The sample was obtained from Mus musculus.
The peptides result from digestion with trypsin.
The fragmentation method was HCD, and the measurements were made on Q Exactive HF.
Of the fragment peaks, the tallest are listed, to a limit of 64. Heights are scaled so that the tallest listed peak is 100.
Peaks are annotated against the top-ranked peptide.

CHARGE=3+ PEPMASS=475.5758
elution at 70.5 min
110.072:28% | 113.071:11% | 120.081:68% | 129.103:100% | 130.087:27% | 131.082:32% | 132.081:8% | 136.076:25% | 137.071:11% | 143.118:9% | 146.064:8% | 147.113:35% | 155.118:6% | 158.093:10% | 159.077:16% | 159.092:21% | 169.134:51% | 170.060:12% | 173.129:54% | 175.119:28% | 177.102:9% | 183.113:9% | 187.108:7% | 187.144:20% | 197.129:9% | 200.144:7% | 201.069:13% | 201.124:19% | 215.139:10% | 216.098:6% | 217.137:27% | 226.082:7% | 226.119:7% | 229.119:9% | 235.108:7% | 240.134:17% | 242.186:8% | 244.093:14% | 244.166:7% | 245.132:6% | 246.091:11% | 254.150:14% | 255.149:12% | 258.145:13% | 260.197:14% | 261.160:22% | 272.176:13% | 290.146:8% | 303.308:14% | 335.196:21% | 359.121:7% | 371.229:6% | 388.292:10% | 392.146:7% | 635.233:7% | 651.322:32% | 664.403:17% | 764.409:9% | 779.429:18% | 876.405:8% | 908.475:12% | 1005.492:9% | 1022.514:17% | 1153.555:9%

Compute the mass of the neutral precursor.
It is 1423.706 Da, since (m/z − 1.00728) × 3 gives that value.

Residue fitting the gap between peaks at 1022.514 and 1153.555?
With a residue mass of 131.040, methionine (M) matches the gap of 131.041.

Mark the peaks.
120.08 [imm. F], 129.10 [y1-H2O], 130.09 [y1-NH3], 131.08 [a2], 147.11 [y1], 159.08 [b2], 242.19 [y2-H2O], 244.17 [a3], 254.15 [b3-H2O], 260.20 [y2], 359.12 [internal-NED], 371.23 [internal-EKI], 388.29 [y3], 392.15 [internal-EDF], 664.40 [y5], 779.43 [y6], 908.48 [y7], 1005.49 [y8-NH3], 1022.51 [y8], 1153.56 [y9]

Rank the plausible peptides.
ASLMNEDFEKIK
Estimated confidence: secure

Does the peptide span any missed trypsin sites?
It contains 1, located after K10.

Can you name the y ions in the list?
y1, y2, y3, y5, y6, y7, y8 and y9.

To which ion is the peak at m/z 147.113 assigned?
The annotation at m/z 147.113 is y1, which stands for the last residue (K), charge 1+.

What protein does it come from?
Protein kinase C and casein kinase substrate in neurons protein 2 (Pacsin2, Q9WVE8), residues 102 to 113.